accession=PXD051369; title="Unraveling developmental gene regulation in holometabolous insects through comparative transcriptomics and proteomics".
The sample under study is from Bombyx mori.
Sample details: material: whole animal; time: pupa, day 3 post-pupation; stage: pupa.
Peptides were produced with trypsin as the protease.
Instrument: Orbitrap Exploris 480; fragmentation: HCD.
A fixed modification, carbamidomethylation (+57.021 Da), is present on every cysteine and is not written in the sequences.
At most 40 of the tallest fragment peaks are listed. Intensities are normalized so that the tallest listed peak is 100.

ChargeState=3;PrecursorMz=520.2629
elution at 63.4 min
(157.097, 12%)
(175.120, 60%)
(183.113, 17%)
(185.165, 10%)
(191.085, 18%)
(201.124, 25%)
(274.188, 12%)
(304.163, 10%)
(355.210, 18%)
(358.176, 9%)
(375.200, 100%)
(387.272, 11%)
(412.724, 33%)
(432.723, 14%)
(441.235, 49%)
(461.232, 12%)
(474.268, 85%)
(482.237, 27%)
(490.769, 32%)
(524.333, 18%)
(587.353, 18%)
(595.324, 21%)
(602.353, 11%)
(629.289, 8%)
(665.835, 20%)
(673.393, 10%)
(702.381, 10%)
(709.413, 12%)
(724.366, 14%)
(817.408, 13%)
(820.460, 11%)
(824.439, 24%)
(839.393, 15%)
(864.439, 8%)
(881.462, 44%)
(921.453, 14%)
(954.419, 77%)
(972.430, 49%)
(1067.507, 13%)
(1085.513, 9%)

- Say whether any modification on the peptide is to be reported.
  No reportable modification.

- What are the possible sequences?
  #1 EVDRLEDDLVAER	0.99

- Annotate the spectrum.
  375.20 = y3; 474.27 = y4; 954.42 = b8-H2O; 175.12 = y1; 972.43 = b8; 482.24 = b4-H2O; 201.12 = a2; 595.32 = b5-H2O; 665.84 = y11++; 587.35 = y5; 839.39 = b7-H2O; 724.37 = b6-H2O; 1067.51 = b9-H2O; 817.41 = y7; 702.38 = y6; 304.16 = y2; 1085.51 = b9; 358.18 = y3-NH3

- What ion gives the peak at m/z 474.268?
  The ion at m/z 474.268 is y4, corresponding to the last 4 residues (VAER), charge 1+.

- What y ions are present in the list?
  y1, y2, y3, y4, y5, y6, y7 and y11.